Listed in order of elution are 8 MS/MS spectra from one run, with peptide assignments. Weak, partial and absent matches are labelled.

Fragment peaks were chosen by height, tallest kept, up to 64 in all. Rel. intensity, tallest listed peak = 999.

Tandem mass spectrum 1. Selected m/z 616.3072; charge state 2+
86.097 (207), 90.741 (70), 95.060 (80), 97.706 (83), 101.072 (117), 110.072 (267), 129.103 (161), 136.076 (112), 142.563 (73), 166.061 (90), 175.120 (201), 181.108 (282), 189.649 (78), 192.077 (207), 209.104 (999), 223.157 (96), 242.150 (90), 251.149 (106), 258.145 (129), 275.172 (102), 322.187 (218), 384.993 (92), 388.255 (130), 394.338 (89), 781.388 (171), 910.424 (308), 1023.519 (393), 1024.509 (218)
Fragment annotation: 175.120 y1 | 781.388 y6 | 910.424 y7 | 1023.519 y8 | 209.104 b2 | 322.187 b3 | 181.108 a2 | 223.157 int. HL-CO | 251.149 int. HL | 86.097 imm L/I | 110.072 imm H | 136.076 imm Y
Proposed peptides:
1) AHLEVEYTNR, 0.90
Modifications: none

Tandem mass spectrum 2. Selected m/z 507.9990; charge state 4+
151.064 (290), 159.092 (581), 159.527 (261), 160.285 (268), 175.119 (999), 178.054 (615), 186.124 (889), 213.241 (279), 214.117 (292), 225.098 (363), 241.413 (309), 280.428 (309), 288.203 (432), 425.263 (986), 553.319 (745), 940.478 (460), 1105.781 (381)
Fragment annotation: 175.119 y1 | 288.203 y2 | 425.263 y3 | 553.319 y4 | 940.478 y8 | 186.124 int. NV-CO | 214.117 int. NV | 159.092 imm W
Proposed peptides:
1) KNVDSAAHEHGSGWQHLR, 0.90
Modifications: none

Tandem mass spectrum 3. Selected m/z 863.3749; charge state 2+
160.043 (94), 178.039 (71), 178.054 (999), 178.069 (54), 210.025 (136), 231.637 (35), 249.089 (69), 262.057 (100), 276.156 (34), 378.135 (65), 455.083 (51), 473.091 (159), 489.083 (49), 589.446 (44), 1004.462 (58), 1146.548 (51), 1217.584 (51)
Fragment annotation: 276.156 y2 | 1004.462 y9 | 1146.548 y11 | 1217.584 y12 | 249.089 b2 | 378.135 b3
Proposed peptides:
1) M[+15.9949]TEMAAAAADAERDEK, 0.85
Modifications: oxidation on M1

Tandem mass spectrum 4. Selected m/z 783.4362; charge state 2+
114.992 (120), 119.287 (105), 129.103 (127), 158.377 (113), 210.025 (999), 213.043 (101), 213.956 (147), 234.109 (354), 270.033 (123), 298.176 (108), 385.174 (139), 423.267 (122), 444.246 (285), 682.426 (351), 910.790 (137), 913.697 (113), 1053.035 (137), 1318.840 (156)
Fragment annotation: 234.109 y2 | 444.246 y4 | 682.426 b7 | 298.176 int. PIS
Proposed peptides:
1) IKAAAQVPQTNPISQ, 0.60

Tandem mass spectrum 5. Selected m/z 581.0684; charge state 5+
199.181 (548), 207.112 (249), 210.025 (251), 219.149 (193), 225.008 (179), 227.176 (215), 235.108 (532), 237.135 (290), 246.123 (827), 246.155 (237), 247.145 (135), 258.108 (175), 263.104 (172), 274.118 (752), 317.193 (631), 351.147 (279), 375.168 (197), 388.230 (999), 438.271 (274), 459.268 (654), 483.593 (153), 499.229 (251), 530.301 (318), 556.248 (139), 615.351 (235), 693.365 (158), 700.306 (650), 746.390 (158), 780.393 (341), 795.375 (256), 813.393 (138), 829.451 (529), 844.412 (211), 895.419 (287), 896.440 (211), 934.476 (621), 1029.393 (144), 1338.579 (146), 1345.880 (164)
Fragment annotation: 246.155 y2 | 317.193 y3 | 388.230 y4 | 459.268 y5 | 530.301 y6 | 693.365 y7 | 780.393 y8 | 895.419 y9 | 263.104 b2 | 499.229 b4 | 556.248 b5 | 700.306 b7 | 813.393 b8 | 795.375 b8-H2O | 235.108 a2 | 219.149 int. FV-CO | 237.135 int. VH | 247.145 int. FV
Proposed peptides:
1) DFVHGGSIAYPHMQGSGGAHDSYAAAAAR, 0.90
Modifications: none

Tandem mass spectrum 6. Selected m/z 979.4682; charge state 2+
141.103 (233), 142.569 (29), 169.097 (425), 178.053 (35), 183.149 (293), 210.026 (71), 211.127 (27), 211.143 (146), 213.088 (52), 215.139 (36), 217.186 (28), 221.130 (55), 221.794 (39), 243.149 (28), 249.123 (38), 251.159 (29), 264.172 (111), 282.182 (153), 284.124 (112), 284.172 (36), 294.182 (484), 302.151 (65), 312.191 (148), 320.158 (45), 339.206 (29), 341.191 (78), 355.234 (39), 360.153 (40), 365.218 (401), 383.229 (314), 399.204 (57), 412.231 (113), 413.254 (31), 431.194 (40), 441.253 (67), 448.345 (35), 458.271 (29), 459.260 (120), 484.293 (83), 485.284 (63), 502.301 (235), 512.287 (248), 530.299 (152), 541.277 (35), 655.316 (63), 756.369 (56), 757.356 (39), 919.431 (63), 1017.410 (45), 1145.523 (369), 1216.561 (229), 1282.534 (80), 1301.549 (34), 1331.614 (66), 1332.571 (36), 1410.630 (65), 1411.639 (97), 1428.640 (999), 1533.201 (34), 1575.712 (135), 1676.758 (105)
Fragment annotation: 284.172 y2 | 341.191 y3 | 412.231 y4 | 541.277 y5 | 655.316 y6 | 756.369 y7 | 919.431 y8 | 1145.523 y10 | 1216.561 y11 | 1428.640 y13 | 1575.712 y14 | 1676.758 y15 | 169.097 b2 | 282.182 b3 | 383.229 b4 | 530.299 b5 | 1410.630 y13-H2O | 264.172 b3-H2O | 365.218 b4-H2O | 512.287 b5-H2O | 141.103 a2 | 355.234 a4 | 502.301 a5 | 183.149 int. PI-CO | 211.143 int. PI | 213.088 int. PD | 215.139 int. IT | 221.130 int. TF-CO | 249.123 int. TF | 284.124 int. PDA | 294.182 int. PIT-H2O | 312.191 int. PIT | 360.153 int. FPD | 431.194 int. FPDA | 459.260 int. PITF | 1411.639 y13-H2O iso1
Proposed peptides:
1) APITFPDAPEYTNEAGHK, 0.99
Modifications: none

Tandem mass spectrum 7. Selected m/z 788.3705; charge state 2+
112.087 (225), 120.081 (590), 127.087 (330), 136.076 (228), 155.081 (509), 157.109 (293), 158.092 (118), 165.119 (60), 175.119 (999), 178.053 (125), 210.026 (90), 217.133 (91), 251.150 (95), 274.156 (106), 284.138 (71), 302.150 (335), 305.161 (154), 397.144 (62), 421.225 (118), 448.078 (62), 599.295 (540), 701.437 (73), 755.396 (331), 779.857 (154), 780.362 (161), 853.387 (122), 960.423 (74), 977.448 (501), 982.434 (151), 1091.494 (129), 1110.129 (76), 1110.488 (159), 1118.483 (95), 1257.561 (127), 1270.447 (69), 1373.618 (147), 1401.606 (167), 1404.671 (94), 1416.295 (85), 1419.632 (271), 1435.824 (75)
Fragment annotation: 175.119 y1 | 599.295 y4 | 1118.483 y8 | 1419.632 y11 | 977.448 b8 | 1091.494 b9 | 1401.606 b11 | 157.109 y1-H2O | 158.092 y1-NH3 | 305.161 y2-NH3 | 960.423 b8-NH3 | 779.857 p-NH3 2+ | 127.087 int. GP-CO | 155.081 int. GP | 302.150 int. GPF | 112.087 imm R-NH3 | 120.081 imm F | 136.076 imm Y | 780.362 p-NH3 2+ iso1
Proposed peptides:
1) RGPFFQEDNYFR, 0.90
Modifications: none

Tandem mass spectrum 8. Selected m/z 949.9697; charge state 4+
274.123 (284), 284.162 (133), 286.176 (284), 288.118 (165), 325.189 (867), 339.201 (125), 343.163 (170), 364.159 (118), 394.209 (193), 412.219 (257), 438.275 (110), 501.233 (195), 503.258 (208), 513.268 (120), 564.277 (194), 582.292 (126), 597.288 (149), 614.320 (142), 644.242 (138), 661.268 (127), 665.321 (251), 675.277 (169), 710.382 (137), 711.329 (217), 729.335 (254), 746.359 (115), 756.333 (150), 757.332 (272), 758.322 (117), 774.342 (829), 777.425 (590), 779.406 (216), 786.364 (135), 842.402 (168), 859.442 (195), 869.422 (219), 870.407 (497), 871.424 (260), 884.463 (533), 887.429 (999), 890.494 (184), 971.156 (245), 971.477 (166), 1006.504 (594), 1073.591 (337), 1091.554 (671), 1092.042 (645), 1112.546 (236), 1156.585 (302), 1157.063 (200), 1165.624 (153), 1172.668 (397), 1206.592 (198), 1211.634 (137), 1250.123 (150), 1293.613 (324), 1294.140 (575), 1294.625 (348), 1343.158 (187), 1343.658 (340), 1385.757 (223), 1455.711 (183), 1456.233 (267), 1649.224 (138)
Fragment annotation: 777.425 y6 | 890.494 y7 | 1165.624 y9 | 884.463 y14 2+ | 1006.504 y16 2+ | 1091.554 y18 2+ | 1206.592 y20 2+ | 1250.123 y21 2+ | 1293.613 y22 2+ | 1343.158 y23 2+ | 1455.711 y25 2+ | 274.123 b2 | 675.277 b6 | 774.342 b7 | 887.429 b8 | 1112.546 b10 | 710.382 y11-NH3 2+ | 756.333 b7-H2O | 757.332 b7-NH3 | 869.422 b8-H2O | 870.407 b8-NH3 | 288.118 int. TGE | 325.189 int. PQV | 339.201 int. LPQ | 343.163 int. ENV | 412.219 int. PQVS | 438.275 int. VLPQ | 1343.658 y23 2+ iso1
Proposed peptides:
1) LC[+57.0215]TGENVLPQVSSTEGIDEPSFRDQFLPQLTYR, 0.90
Modifications: carbamidomethylation on C2

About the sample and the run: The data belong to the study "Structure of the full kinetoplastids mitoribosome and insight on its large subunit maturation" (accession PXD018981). Species in the dataset: Leishmania tarentolae and Trypanosoma cruzi cruzi. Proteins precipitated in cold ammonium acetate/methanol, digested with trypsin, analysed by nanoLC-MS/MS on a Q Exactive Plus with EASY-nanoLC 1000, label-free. Protease: trypsin.